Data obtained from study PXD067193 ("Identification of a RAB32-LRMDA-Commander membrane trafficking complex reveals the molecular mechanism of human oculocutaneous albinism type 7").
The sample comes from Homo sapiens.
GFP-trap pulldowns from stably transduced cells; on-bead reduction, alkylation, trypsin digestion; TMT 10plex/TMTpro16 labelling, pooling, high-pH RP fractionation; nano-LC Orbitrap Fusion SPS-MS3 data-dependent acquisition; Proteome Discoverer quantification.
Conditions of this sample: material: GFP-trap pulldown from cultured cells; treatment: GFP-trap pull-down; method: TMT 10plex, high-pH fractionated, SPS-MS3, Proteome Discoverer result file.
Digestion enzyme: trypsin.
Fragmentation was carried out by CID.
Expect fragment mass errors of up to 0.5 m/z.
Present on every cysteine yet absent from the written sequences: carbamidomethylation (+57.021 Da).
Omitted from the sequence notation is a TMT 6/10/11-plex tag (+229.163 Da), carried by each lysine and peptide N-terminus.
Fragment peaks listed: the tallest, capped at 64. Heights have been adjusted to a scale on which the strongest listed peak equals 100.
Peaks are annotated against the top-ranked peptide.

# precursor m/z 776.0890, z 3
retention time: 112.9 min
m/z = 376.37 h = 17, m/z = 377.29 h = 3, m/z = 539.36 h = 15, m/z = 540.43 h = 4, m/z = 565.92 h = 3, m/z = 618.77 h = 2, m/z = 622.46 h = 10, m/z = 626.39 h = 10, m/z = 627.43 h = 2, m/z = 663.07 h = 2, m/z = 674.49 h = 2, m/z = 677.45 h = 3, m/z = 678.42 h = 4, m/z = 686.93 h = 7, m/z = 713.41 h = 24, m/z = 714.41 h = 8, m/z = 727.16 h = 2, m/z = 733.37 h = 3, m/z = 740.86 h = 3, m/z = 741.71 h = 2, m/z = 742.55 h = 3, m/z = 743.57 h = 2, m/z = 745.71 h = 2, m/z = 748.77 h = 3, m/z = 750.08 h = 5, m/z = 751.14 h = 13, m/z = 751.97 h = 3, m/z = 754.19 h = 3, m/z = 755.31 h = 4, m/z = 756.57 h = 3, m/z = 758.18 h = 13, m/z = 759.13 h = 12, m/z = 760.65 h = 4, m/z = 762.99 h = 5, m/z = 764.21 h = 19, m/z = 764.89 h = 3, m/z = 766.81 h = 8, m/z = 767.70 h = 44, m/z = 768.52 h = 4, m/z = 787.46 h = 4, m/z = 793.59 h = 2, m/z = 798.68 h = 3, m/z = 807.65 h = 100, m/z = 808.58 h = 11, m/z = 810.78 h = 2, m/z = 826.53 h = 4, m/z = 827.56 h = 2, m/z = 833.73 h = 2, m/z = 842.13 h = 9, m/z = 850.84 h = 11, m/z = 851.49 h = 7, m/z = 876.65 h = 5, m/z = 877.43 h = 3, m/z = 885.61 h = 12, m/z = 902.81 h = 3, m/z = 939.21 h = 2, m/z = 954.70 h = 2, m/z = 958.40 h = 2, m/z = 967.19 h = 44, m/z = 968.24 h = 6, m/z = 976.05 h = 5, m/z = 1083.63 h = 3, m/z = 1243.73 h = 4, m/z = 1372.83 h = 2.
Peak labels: [(376.37, "y1"), (539.36, "y2"), (626.39, "y3"), (713.41, "y4"), (826.53, "y5"), (954.70, "y6"), (1083.63, "y7"), (674.49, "b4"), (787.46, "b5"), (565.92, "b8^2"), (1243.73, "b9"), (622.46, "b9^2"), (1372.83, "b10"), (686.93, "b10^2"), (751.14, "b11^2"), (807.65, "b12^2"), (850.84, "b13^2"), (976.05, "b15^2"), (842.13, "b13-H2O^2"), (885.61, "b14-H2O^2"), (967.19, "b15-H2O^2"), (377.29, "y1 iso1"), (540.43, "y2 iso1"), (627.43, "y3 iso1"), (714.41, "y4 iso1"), (827.56, "y5 iso1")]
Proposed peptide: LTTEIDNNIEQISSYK (confidence 0.90)
Mods: only the fixed ones | Formula: C96[13C]8H170N22[15N]2O35 | Backbone bonds with an ion: 10 of 15 | Protein match: Keratin, type I cytoskeletal 10 (KRT10, P13645) | Residues: 347-362 | Organism: Homo sapiens | Measured neutral mass: 2325.245 Da | Specificity: one end was not made by the enzyme